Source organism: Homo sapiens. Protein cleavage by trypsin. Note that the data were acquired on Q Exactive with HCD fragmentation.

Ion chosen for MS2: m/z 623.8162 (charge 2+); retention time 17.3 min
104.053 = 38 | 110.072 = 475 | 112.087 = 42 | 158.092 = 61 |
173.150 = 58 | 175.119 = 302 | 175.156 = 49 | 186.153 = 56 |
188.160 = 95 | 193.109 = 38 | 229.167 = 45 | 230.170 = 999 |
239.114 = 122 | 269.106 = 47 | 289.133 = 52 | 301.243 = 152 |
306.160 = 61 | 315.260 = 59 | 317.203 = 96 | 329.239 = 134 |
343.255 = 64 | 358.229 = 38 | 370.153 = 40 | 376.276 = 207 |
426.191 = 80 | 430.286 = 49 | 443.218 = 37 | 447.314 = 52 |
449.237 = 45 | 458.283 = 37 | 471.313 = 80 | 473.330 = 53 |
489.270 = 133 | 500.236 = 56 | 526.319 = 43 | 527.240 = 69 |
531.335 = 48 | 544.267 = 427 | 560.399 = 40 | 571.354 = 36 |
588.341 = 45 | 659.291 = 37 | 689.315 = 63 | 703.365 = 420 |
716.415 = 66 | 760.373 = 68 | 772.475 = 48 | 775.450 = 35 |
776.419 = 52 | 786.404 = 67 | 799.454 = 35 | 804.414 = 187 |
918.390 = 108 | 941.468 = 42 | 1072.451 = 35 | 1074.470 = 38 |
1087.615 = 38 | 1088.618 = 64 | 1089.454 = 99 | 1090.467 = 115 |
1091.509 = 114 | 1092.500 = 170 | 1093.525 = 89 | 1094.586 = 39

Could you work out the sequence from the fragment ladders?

Charge 2+ and m/z 623.8162 put the neutral mass of the precursor at 1245.618 Da.

The y ions, taken from the C-terminus, build up from water plus a proton (19.018):
y1 175.119: +156.101 = R
y2 306.160: +131.041 = M
y3 443.218: +137.058 = H
y4 544.267: +101.049 = T
y5 659.291: +115.024 = D
y7 918.390: +259.099 = possibly C(+57.02) + V, or M + Q
MH+ - last y ion: 328.24 = V with the terminal +229.16

b ladder, read from the N-terminal end, beginning with a proton (1.007):
b1 329.239: +328.232 = V with the terminal +229.16
b2 489.270: +160.031 = C(+57.02)
b3 588.341: +99.071 = V
b4 703.365: +115.024 = D
b5 804.414: +101.049 = T
b6 941.468: +137.054 = H
From the last b ion to the whole peptide (MH+ - H2O): 287.15 = possibly M + R, or T + W

Peptide: [+229.1629]-VC[+57.0215]VDTHMR | calculated mass: 1245.616 Da.

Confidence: very high, 99%
Ion assignments:
175.119,y1
306.160,y2
443.218,y3
544.267,y4
659.291,y5
918.390,y7
329.239,b1
489.270,b2
588.341,b3
703.365,b4
804.414,b5
941.468,b6
158.092,y1-NH3
289.133,y2-NH3
426.191,y3-NH3
527.240,y4-NH3
786.404,b5-H2O
301.243,a1
776.419,a5
239.114,int TH
269.106,int HM
370.153,int THM
104.053,imm(M)
110.072,imm(H)
112.087,imm(R-NH3)
230.170,tag ion